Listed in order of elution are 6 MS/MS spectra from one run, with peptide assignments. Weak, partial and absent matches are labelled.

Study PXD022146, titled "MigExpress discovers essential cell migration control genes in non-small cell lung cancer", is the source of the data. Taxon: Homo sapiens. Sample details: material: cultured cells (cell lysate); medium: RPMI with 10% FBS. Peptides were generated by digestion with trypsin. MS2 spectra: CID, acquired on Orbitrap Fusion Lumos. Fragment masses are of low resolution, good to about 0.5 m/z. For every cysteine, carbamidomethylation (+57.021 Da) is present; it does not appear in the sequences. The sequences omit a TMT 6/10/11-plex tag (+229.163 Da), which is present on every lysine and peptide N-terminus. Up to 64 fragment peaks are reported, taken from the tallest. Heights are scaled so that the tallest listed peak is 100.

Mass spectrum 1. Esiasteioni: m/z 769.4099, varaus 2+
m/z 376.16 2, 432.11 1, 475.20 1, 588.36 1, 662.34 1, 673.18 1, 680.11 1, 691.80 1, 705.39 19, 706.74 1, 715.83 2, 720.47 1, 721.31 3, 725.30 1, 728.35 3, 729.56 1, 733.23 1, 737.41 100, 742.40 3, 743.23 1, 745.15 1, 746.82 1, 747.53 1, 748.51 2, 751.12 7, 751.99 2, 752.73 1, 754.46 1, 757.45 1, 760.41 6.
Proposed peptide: SDM(+15.99)M(+15.99)SHLVK, probable
Fragment matches:
m/z 376.16 2 (y(1)), 432.11 1 (unknown), 475.20 1 (unknown), 588.36 1 (unknown), 662.34 1 (unknown), 673.18 1 (unknown), 680.11 1 (unknown), 691.80 1 (unknown), 705.39 19 (unknown), 706.74 1 (unknown), 715.83 2 (unknown), 720.47 1 (unknown), 721.31 3 (unknown), 725.30 1 (unknown), 728.35 3 (unknown), 729.56 1 (unknown), 733.23 1 (unknown), 737.41 100 (unknown), 742.40 3 (unknown), 743.23 1 (unknown), 745.15 1 (unknown), 746.82 1 (unknown), 747.53 1 (unknown), 748.51 2 (unknown), 751.12 7 (unknown), 751.99 2 (unknown), 752.73 1 (unknown), 754.46 1 (unknown), 757.45 1 (unknown), 760.41 6 (parent-H2O 2+).

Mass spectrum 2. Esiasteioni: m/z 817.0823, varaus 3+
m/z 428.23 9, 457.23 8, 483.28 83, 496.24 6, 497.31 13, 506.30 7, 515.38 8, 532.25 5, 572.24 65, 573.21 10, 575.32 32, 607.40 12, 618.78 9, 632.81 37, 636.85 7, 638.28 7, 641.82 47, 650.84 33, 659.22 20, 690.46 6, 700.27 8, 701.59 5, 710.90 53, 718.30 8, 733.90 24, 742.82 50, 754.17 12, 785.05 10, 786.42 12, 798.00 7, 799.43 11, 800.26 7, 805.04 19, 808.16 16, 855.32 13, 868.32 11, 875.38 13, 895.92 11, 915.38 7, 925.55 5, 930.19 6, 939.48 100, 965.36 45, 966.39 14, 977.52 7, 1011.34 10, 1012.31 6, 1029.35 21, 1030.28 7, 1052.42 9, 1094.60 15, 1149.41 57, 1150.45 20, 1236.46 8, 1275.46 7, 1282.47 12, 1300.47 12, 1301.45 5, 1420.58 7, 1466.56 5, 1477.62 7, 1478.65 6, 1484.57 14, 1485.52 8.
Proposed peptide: EHYPVSSPSSPSPPAQPGGVSR, secure
Fragment matches:
m/z 428.23 9 (b(5) 2+), 457.23 8 (unknown), 483.28 83 (y(10) 2+), 496.24 6 (b(2)), 497.31 13 (unknown), 506.30 7 (unknown), 515.38 8 (b(7) 2+), 532.25 5 (unknown), 572.24 65 (y(6)), 573.21 10 (y(6) isotope), 575.32 32 (y(12) 2+), 607.40 12 (b(9) 2+), 618.78 9 (y(13) 2+), 632.81 37 (unknown), 636.85 7 (unknown), 638.28 7 (unknown), 641.82 47 (unknown), 650.84 33 (b(10) 2+), 659.22 20 (b(3)), 690.46 6 (unknown), 700.27 8 (y(7)), 701.59 5 (unknown), 710.90 53 (y(15) 2+), 718.30 8 (unknown), 733.90 24 (b(12)-H2O 2+), 742.82 50 (b(12) 2+), 754.17 12 (y(16) 2+ or y(8)-NH3), 785.05 10 (unknown), 786.42 12 (unknown), 798.00 7 (y(17) 2+), 799.43 11 (unknown), 800.26 7 (unknown), 805.04 19 (unknown), 808.16 16 (unknown), 855.32 13 (b(5)), 868.32 11 (y(9)), 875.38 13 (b(15) 2+), 895.92 11 (y(19) 2+), 915.38 7 (unknown), 925.55 5 (unknown), 930.19 6 (unknown), 939.48 100 (b(16) 2+), 965.36 45 (y(10)), 966.39 14 (y(10) isotope), 977.52 7 (y(20) 2+), 1011.34 10 (b(7)-H2O), 1012.31 6 (b(7)-H2O isotope), 1029.35 21 (b(7)), 1030.28 7 (b(7) isotope), 1052.42 9 (y(11)), 1094.60 15 (b(20) 2+), 1149.41 57 (y(12)), 1150.45 20 (y(12) isotope), 1236.46 8 (y(13)), 1275.46 7 (unknown), 1282.47 12 (b(10)-H2O), 1300.47 12 (b(10)), 1301.45 5 (b(10) isotope), 1420.58 7 (y(15)), 1466.56 5 (b(12)-H2O), 1477.62 7 (unknown), 1478.65 6 (unknown), 1484.57 14 (b(12)), 1485.52 8 (b(12) isotope).

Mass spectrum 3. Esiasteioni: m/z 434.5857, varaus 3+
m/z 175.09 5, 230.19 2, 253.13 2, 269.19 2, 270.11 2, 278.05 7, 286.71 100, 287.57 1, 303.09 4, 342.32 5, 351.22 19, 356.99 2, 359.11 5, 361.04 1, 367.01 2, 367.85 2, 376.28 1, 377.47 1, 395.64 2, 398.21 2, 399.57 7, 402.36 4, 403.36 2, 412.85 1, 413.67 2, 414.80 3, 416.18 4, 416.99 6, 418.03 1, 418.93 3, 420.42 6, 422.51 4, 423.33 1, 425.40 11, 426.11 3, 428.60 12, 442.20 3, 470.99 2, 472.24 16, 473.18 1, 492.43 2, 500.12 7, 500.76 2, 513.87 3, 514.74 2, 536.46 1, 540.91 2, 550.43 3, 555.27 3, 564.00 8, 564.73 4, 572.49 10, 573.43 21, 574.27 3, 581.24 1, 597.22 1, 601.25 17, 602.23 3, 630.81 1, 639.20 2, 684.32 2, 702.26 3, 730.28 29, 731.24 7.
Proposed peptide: EIEELRQR, favoured; alternatively ELEEIRQR, outside chance
These differ only by I and L, which have the same mass.
Fragment matches for the first candidate:
m/z 175.09 5 (y(1)), 230.19 2 (unknown), 253.13 2 (unknown), 269.19 2 (unknown), 270.11 2 (unknown), 278.05 7 (unknown), 286.71 100 (y(4) 2+), 287.57 1 (unknown), 303.09 4 (y(2)), 342.32 5 (unknown), 351.22 19 (y(5) 2+), 356.99 2 (unknown), 359.11 5 (b(1)), 361.04 1 (unknown), 367.01 2 (unknown), 367.85 2 (unknown), 376.28 1 (unknown), 377.47 1 (unknown), 395.64 2 (unknown), 398.21 2 (unknown), 399.57 7 (unknown), 402.36 4 (unknown), 403.36 2 (unknown), 412.85 1 (unknown), 413.67 2 (unknown), 414.80 3 (unknown), 416.18 4 (unknown), 416.99 6 (unknown), 418.03 1 (unknown), 418.93 3 (unknown), 420.42 6 (unknown), 422.51 4 (unknown), 423.33 1 (unknown), 425.40 11 (unknown), 426.11 3 (unknown), 428.60 12 (parent-H2O 3+), 442.20 3 (y(3)-NH3), 470.99 2 (unknown), 472.24 16 (b(2) or y(7) 2+), 473.18 1 (unknown), 492.43 2 (unknown), 500.12 7 (unknown), 500.76 2 (unknown), 513.87 3 (unknown), 514.74 2 (unknown), 536.46 1 (unknown), 540.91 2 (unknown), 550.43 3 (unknown), 555.27 3 (unknown), 564.00 8 (unknown), 564.73 4 (unknown), 572.49 10 (y(4)), 573.43 21 (unknown), 574.27 3 (unknown), 581.24 1 (unknown), 597.22 1 (unknown), 601.25 17 (b(3)), 602.23 3 (b(3) isotope), 630.81 1 (unknown), 639.20 2 (unknown), 684.32 2 (y(5)-NH3), 702.26 3 (unknown), 730.28 29 (b(4)), 731.24 7 (b(4) isotope).

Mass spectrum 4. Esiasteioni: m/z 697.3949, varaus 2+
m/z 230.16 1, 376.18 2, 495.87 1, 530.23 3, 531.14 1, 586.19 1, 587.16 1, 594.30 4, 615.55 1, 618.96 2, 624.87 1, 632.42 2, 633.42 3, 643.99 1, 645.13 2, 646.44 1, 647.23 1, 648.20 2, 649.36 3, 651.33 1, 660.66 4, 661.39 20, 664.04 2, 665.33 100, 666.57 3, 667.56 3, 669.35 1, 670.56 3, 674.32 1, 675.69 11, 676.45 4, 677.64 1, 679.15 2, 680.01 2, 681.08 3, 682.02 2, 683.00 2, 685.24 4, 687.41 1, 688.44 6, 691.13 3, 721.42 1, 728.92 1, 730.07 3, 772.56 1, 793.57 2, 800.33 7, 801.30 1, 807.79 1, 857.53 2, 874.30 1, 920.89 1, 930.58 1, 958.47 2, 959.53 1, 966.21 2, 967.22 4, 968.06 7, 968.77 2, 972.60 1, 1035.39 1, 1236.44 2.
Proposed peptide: EGGLVDM(+15.99)AK, probable
Fragment matches:
m/z 230.16 1 (unknown), 376.18 2 (unknown), 495.87 1 (unknown), 530.23 3 (unknown), 531.14 1 (unknown), 586.19 1 (unknown), 587.16 1 (unknown), 594.30 4 (y(3)), 615.55 1 (unknown), 618.96 2 (unknown), 624.87 1 (unknown), 632.42 2 (unknown), 633.42 3 (unknown), 643.99 1 (unknown), 645.13 2 (unknown), 646.44 1 (unknown), 647.23 1 (unknown), 648.20 2 (unknown), 649.36 3 (unknown), 651.33 1 (unknown), 660.66 4 (unknown), 661.39 20 (unknown), 664.04 2 (unknown), 665.33 100 (unknown), 666.57 3 (unknown), 667.56 3 (unknown), 669.35 1 (unknown), 670.56 3 (unknown), 674.32 1 (unknown), 675.69 11 (unknown), 676.45 4 (unknown), 677.64 1 (unknown), 679.15 2 (unknown), 680.01 2 (unknown), 681.08 3 (unknown), 682.02 2 (unknown), 683.00 2 (unknown), 685.24 4 (b(5)), 687.41 1 (unknown), 688.44 6 (parent-H2O 2+), 691.13 3 (unknown), 721.42 1 (unknown), 728.92 1 (unknown), 730.07 3 (unknown), 772.56 1 (unknown), 793.57 2 (unknown), 800.33 7 (b(6)), 801.30 1 (b(6) isotope), 807.79 1 (unknown), 857.53 2 (unknown), 874.30 1 (unknown), 920.89 1 (unknown), 930.58 1 (unknown), 958.47 2 (unknown), 959.53 1 (unknown), 966.21 2 (unknown), 967.22 4 (unknown), 968.06 7 (unknown), 968.77 2 (unknown), 972.60 1 (unknown), 1035.39 1 (unknown), 1236.44 2 (unknown).

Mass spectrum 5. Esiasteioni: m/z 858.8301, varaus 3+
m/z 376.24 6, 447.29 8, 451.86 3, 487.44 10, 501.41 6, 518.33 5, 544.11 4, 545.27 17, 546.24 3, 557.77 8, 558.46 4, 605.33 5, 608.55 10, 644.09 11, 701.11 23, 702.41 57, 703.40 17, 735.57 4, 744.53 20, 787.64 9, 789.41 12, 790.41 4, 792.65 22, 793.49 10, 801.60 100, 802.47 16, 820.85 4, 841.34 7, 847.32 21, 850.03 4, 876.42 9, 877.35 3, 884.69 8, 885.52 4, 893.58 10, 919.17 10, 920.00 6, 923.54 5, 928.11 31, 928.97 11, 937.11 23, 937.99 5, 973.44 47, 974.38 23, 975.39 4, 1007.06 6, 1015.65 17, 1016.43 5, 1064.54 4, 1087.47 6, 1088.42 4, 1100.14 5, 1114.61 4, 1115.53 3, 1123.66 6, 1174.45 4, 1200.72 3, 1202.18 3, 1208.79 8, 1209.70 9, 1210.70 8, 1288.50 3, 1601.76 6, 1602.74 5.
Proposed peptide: VTDKVLTANSNPSSPSAAK, secure
Fragment matches:
m/z 376.24 6 (y(1)), 447.29 8 (y(2)), 451.86 3 (b(4) 2+), 487.44 10 (y(8) 2+), 501.41 6 (unknown), 518.33 5 (y(3)), 544.11 4 (unknown), 545.27 17 (b(3)), 546.24 3 (b(3) isotope), 557.77 8 (b(6) 2+), 558.46 4 (unknown), 605.33 5 (y(4)), 608.55 10 (b(7) 2+), 644.09 11 (b(8) 2+), 701.11 23 (b(9) 2+), 702.41 57 (y(5)), 703.40 17 (y(5) isotope), 735.57 4 (b(10)-H2O 2+), 744.53 20 (b(10) 2+), 787.64 9 (y(14) 2+), 789.41 12 (y(6)), 790.41 4 (y(6) isotope), 792.65 22 (b(11)-H2O 2+), 793.49 10 (unknown), 801.60 100 (b(11) 2+), 802.47 16 (unknown), 820.85 4 (unknown), 841.34 7 (unknown), 847.32 21 (unknown), 850.03 4 (b(12) 2+), 876.42 9 (y(7)), 877.35 3 (y(7) isotope), 884.69 8 (unknown), 885.52 4 (unknown), 893.58 10 (b(13) 2+), 919.17 10 (unknown), 920.00 6 (unknown), 923.54 5 (unknown), 928.11 31 (b(14)-H2O 2+), 928.97 11 (unknown), 937.11 23 (b(14) 2+), 937.99 5 (unknown), 973.44 47 (y(8)), 974.38 23 (y(8) isotope), 975.39 4 (unknown), 1007.06 6 (unknown), 1015.65 17 (y(16) 2+), 1016.43 5 (unknown), 1064.54 4 (unknown), 1087.47 6 (y(9)), 1088.42 4 (y(9) isotope), 1100.14 5 (b(18) 2+), 1114.61 4 (unknown), 1115.53 3 (unknown), 1123.66 6 (y(18) 2+), 1174.45 4 (y(10)), 1200.72 3 (unknown), 1202.18 3 (unknown), 1208.79 8 (unknown), 1209.70 9 (unknown), 1210.70 8 (unknown), 1288.50 3 (y(11)), 1601.76 6 (b(11)), 1602.74 5 (b(11) isotope).

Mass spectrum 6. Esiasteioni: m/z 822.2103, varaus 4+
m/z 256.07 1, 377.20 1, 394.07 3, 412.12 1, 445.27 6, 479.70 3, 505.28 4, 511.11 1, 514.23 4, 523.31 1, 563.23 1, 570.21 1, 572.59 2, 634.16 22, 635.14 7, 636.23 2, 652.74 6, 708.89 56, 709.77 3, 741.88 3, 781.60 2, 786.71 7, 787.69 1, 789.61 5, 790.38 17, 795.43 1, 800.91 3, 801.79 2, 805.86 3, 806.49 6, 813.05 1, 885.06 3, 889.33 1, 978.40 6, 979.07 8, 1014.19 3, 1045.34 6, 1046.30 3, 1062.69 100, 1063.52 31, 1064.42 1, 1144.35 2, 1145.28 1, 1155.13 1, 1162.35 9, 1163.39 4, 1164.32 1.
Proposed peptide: DM(+15.99)AAPGTSSVPAPTAGNAEKLEIAKR, probable
Fragment matches:
m/z 256.07 1 (unknown), 377.20 1 (unknown), 394.07 3 (unknown), 412.12 1 (unknown), 445.27 6 (unknown), 479.70 3 (y(6) 2+), 505.28 4 (unknown), 511.11 1 (unknown), 514.23 4 (y(2)-H2O), 523.31 1 (unknown), 563.23 1 (unknown), 570.21 1 (unknown), 572.59 2 (unknown), 634.16 22 (b(4)), 635.14 7 (b(4) isotope), 636.23 2 (unknown), 652.74 6 (y(14) 3+), 708.89 56 (y(16) 3+), 709.77 3 (unknown), 741.88 3 (y(17) 3+), 781.60 2 (unknown), 786.71 7 (unknown), 787.69 1 (unknown), 789.61 5 (unknown), 790.38 17 (unknown), 795.43 1 (unknown), 800.91 3 (unknown), 801.79 2 (unknown), 805.86 3 (unknown), 806.49 6 (unknown), 813.05 1 (unknown), 885.06 3 (y(22) 3+), 889.33 1 (unknown), 978.40 6 (unknown), 979.07 8 (y(14) 2+), 1014.19 3 (y(15) 2+), 1045.34 6 (b(9)-H2O), 1046.30 3 (b(9)-H2O isotope), 1062.69 100 (y(16) 2+), 1063.52 31 (unknown), 1064.42 1 (unknown), 1144.35 2 (unknown), 1145.28 1 (unknown), 1155.13 1 (unknown), 1162.35 9 (b(10)), 1163.39 4 (b(10) isotope), 1164.32 1 (unknown).